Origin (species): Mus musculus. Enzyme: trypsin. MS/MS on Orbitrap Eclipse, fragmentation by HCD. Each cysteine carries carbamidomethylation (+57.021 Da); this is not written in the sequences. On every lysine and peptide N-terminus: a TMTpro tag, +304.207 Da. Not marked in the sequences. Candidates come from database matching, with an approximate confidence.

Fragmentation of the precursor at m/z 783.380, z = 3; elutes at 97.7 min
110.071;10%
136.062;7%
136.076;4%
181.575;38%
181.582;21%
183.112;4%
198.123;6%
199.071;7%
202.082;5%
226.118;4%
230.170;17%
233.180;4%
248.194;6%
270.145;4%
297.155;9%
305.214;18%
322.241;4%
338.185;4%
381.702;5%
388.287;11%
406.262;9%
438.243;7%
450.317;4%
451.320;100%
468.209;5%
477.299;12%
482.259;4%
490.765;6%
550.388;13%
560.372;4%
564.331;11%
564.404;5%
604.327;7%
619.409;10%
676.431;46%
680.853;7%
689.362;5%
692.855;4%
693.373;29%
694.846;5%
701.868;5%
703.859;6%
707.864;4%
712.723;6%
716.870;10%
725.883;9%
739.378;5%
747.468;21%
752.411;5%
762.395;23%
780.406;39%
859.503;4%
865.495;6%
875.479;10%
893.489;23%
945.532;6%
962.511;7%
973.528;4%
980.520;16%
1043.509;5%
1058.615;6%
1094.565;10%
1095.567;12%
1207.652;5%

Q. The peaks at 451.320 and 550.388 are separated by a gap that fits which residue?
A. The gap is 99.068, which matches valine (V), residue mass 99.068.

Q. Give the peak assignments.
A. {"y1 +K": 451.320, "y2 +V": 550.388, "b1 +T": 406.262, "b2 +A": 477.299, "b3 +S": 564.331, "b4 +E": 693.373, "b5 +S": 780.406, "b6 +I": 893.489, "b7 +S": 980.520, "b8 +N": 1094.565, "b9 +L": 1207.652, "y3-H3PO4": 619.409, "y4-H3PO4": 676.431, "y5-H3PO4": 747.468, "y7-H3PO4": 1043.509, "b5-H2O": 762.395, "b6-H2O": 875.479, "b7-H2O": 962.511, "a5": 752.411, "a6": 865.495, "SN internal": 202.082, "cleaved tag": 305.214, "b8 iso1": 1095.567}

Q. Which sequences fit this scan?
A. {"TASESISNLS(ph)EAGS(ph)VK": 0.99}

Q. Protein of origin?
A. CAP-Gly domain-containing linker protein 1 (Clip1, Q922J3), residues 190 to 205.

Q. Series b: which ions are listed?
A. b1, b2, b3, b4, b5, b6, b7, b8 and b9.